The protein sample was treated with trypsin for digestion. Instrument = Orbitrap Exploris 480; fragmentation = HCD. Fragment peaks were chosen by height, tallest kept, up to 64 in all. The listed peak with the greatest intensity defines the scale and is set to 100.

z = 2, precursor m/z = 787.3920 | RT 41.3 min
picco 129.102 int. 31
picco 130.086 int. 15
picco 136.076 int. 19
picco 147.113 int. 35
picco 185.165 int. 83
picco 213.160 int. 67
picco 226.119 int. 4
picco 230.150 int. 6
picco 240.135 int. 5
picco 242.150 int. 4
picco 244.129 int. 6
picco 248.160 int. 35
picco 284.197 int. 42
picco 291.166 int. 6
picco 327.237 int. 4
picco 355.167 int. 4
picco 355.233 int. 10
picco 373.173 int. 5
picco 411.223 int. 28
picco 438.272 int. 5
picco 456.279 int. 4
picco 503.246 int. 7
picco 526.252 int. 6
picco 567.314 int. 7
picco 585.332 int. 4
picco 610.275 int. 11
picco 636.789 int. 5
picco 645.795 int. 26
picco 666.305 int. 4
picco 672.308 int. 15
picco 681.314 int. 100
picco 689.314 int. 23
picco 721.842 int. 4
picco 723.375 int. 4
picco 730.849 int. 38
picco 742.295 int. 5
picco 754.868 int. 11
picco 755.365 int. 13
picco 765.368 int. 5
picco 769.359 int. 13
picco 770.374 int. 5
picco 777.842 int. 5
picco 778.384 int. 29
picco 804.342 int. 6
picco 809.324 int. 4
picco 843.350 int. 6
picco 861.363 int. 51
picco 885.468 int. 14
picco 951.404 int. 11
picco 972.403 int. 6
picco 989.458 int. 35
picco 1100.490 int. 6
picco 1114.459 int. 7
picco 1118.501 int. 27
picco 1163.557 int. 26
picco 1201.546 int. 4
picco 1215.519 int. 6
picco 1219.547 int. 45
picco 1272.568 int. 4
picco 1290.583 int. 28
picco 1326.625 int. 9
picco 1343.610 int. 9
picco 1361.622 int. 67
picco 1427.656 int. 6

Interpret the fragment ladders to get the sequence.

From precursor m/z 787.3920 and charge 2+, the neutral mass comes to 1572.769 Da.

From the C-terminus, the y series, with water plus one proton (19.018) as its origin:
y1 147.113: +128.095 = K
y2 248.160: +101.047 = T
y3 411.223: +163.063 = Y
y4 526.252: +115.029 = D
y5 689.314: +163.062 = Y
y6 804.342: +115.028 = D
y7 861.363: +57.021 = G
y8 989.458: +128.095 = K
y9 1118.501: +129.043 = E
y10 1219.547: +101.046 = T
y11 1290.583: +71.036 = A
y12 1361.622: +71.039 = A
From the final y ion to the whole peptide (MH+): 212.15 = a gap consistent with L/I + V

b series, reading in from the N-terminus, initial value a proton (1.007):
b2 213.160: +212.153 = a gap consistent with L/I + V
b3 284.197: +71.037 = A
b4 355.233: +71.036 = A
b5 456.279: +101.046 = T
b(n) 885.468: +429.189 = a gap (residues unknown)
b(n) 1163.557: +278.089 = a gap consistent with D + Y, or F + M, or M + M(+15.99)
b(n) 1326.625: +163.068 = Y
b(n) 1427.656: +101.031 = T
Between the last b ion and the whole peptide (MH+ - H2O): 128.11 = K

These singly charged ions give only part of the sequence: [212.153]AATEKGDYDYTK.

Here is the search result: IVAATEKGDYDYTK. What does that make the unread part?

IV weighs 212.152, for the gap of 212.153.
The peptide's calculated mass is 1572.767 Da.

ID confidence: very strong, 99%
Fragment assignments: {"681.314": "y12^2", "185.165": "a2", "1361.622": "y12", "213.160": "b2", "861.363": "y7", "1219.547": "y10", "284.197": "b3", "730.849": "y13^2", "248.160": "y2", "989.458": "y8", "147.113": "y1", "129.102": "y1-18", "778.384": "precursor-18^2", "1290.583": "y11", "411.223": "y3", "1118.501": "y9", "645.795": "y11^2", "1163.557": "b11", "689.314": "y5", "136.076": "imm Y", "130.086": "y1-17", "672.308": "y12-18^2", "885.468": "b9", "610.275": "y10^2", "355.233": "b4", "1326.625": "b12", "1343.610": "y12-18", "567.314": "b6-18", "1100.490": "y9-18", "526.252": "y4", "843.350": "y7-18", "244.129": "int(AAT)", "804.342": "y6", "230.150": "y2-18", "1427.656": "b13", "636.789": "y11-18^2", "373.173": "int(AATE)", "438.272": "b5-18", "242.150": "int(VAA)", "1201.546": "y10-18", "226.119": "int(AAT-18)", "456.279": "b5", "327.237": "a4", "1272.568": "y11-18", "721.842": "y13-18^2"}